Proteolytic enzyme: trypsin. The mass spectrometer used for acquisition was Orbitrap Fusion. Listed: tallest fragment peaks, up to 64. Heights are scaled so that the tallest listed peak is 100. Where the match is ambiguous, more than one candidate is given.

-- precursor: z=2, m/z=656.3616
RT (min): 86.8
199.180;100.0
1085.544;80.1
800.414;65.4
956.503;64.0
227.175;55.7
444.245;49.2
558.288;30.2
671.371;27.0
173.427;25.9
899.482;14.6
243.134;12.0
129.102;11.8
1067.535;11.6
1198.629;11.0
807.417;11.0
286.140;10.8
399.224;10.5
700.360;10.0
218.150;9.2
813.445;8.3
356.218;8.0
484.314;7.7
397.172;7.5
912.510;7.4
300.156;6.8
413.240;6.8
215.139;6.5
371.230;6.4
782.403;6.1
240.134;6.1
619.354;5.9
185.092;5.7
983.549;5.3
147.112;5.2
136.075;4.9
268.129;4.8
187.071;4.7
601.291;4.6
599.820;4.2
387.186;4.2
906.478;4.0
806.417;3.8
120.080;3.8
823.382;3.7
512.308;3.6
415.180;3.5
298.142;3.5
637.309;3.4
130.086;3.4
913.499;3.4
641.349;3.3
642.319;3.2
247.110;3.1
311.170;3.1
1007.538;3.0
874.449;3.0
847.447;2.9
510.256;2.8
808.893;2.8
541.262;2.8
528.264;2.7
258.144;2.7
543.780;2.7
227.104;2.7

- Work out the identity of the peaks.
  - y1 +K, 147.112
- y2 +A, 218.150
- y4 +PE, 444.245
- y5 +N, 558.288
- y6 +L, 671.371
- y7 +E, 800.414
- y8 +V, 899.482
- y9 +G, 956.503
- y10 +E, 1085.544
- y11 +L, 1198.629
- y11^2+, 599.820
- b2 +IL, 227.175
- b3 +E, 356.218
- b4 +G, 413.240
- b5 +V, 512.308
- b6 +E, 641.349
- y1-18, 129.102
- y1-17, 130.086
- y5-17, 541.262
- y7-18, 782.403
- y10-18, 1067.535
- a2, 199.180
- a5, 484.314
- internal-EG, 187.071
- internal-LE-28, 215.139
- internal-PE, 227.104
- internal-LE, 243.134
- internal-EGV-18, 268.129
- internal-EGV, 286.140
- internal-PEA, 298.142
- internal-LEG, 300.156
- internal-LEGV, 399.224
- internal-EGVE, 415.180

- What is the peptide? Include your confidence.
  {"ILEGVELNPEAK": 0.99}

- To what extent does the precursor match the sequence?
  Since the calculated m/z is 656.3614, the error works out to +0.4 ppm.

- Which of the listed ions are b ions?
  b2, b3, b4, b5 and b6.

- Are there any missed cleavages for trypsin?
  It has none.

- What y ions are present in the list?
  y1, y2, y4, y5, y6, y7, y8, y9, y10 and y11.